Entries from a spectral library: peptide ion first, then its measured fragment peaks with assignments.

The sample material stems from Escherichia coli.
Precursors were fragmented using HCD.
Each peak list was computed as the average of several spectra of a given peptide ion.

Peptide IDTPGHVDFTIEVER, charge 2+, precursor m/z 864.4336
120.081 14 immonium F
129.102 20
130.086 4
136.076 14
147.113 8
169.134 5
171.113 8
175.118 33 y_1
185.165 5
195.088 5 GH internal
197.128 6
199.181 8
201.123 9 a_2
209.140 7 HV-CO internal
216.099 6
217.082 5 DT internal
227.176 11
237.134 11 HV internal
242.150 4
246.127 19
249.124 5 FT internal
264.146 6
274.122 6
277.119 5
292.139 22 PGH internal
304.162 6 y_2
330.166 9 b_3
331.141 9
363.214 6
391.207 13 PGHV internal
393.187 6 TPGH internal
403.230 13 y_3
506.235 11 PGHVD internal
532.273 10 y_4
575.297 5
593.303 10 a_6
603.287 6 b_6-H2O
621.298 14 b_6
622.816 43 y_10 2+
645.358 7 y_5
651.327 13 y_11 2+
656.329 7
690.848 7 y_12-H2O 2+
699.853 100 y_12 2+
720.366 8 b_7
728.365 8
741.370 11 y_13-H2O 2+
746.403 15 y_6
750.377 56 y_13 2+
798.888 7 y_14-H2O 2+
807.892 6 y_14 2+
842.421 5
846.427 5
855.427 19 parent-H2O 2+
861.444 6
893.471 32 y_7
1008.497 72 y_8
1063.107 7
1107.565 56 y_9
1137.589 7
1176.639 8
1244.624 11 y_10
1301.648 17 y_11
1398.698 20 y_12
Confidence: near certain

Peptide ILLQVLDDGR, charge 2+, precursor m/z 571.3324
84.045 6 immonium Q-NH3
84.081 5
86.097 100 immonium L/I
101.071 6 immonium Q
102.055 4
110.072 6
117.103 5
120.081 13
129.102 6
130.086 3
131.118 5
136.076 9
143.118 3
147.113 4
169.134 3
171.113 3
173.128 9
175.119 10 y_1
183.113 3
185.165 9 VL-CO internal
197.129 6
199.181 42 a_2
200.139 3 QV-CO internal
201.087 3
201.123 9 LD-CO internal
211.108 4
213.160 7 VL internal
214.155 4 LQ-CO internal
215.139 5
225.123 4
227.175 42 b_2
228.134 15 QV internal
229.118 3 LD internal
232.140 19 y_2
235.144 4
242.150 18 LQ internal
249.098 3
263.139 3
288.203 6
296.197 4
340.259 4 b_3
347.167 10 y_3
355.234 5 LLQ internal
375.198 3
392.701 4 y_7-H2O 2+
462.194 8 y_4
575.278 21 y_5
588.369 3
589.295 3
674.347 30 y_6
685.347 3
689.396 8
717.352 3
730.398 7
784.407 7
785.381 9 y_7-NH3
802.403 18 y_7
829.469 3
830.469 10
878.473 3
883.487 3
915.489 32 y_8
930.515 6
1028.575 5 y_9
Confidence: near certain